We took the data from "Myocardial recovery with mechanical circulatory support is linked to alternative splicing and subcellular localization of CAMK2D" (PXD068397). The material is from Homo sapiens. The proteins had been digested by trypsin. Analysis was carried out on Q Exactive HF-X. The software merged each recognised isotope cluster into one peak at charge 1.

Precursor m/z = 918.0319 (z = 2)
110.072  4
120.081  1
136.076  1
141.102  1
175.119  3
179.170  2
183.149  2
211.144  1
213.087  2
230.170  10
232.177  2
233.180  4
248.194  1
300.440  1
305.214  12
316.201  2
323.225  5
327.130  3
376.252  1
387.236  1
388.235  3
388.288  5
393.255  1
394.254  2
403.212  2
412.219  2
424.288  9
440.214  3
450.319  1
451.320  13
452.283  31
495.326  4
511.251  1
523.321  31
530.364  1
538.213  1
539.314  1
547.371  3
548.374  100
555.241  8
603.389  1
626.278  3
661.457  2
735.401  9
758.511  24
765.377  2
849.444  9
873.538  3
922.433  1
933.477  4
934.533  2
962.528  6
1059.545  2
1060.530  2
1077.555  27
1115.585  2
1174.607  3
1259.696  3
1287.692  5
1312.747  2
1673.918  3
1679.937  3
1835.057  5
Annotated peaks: 451.32 (y1+ +K[TMTpro]), 548.37 (y2+ +P), 661.46 (y3+ +I), 758.51 (y4+ +P), 873.54 (y5+ +D), 1312.75 (y9+), 452.28 (b1+ +[TMTpro]-F), 523.32 (b2+ +A), 735.40 (b4+ +PD), 849.44 (b5+ +N), 962.53 (b6+ +L), 1077.56 (b7+ +D), 1174.61 (b8+ +P), 1287.69 (b9+ +I), 530.36 (y2-H2O+), 1059.55 (b7-H2O+), 1060.53 (b7-NH3+), 424.29 (a1+), 495.33 (a2+), 934.53 (a6+), 1259.70 (a9+), 1835.06 (p+), 183.15 (internal PI-CO), 211.14 (internal PI), 213.09 (internal PD), 327.13 (internal PDN), 440.21 (internal PDNL), 555.24 (internal PDNLD), 120.08 (imm(F)), 305.21 (intact tag)
Leading candidate: [TMTpro]-FAPDNLDPIPK[TMTpro]
Estimated confidence: 99%
Calculated mass: 1834.0486 Da
Bonds covered: 9 of 10
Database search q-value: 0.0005
Source protein: Inter-alpha-trypsin inhibitor heavy chain H2 (ITIH2, P19823)
Neutral mass: 1834.049 Da
Peptide ends: one end was not made by the enzyme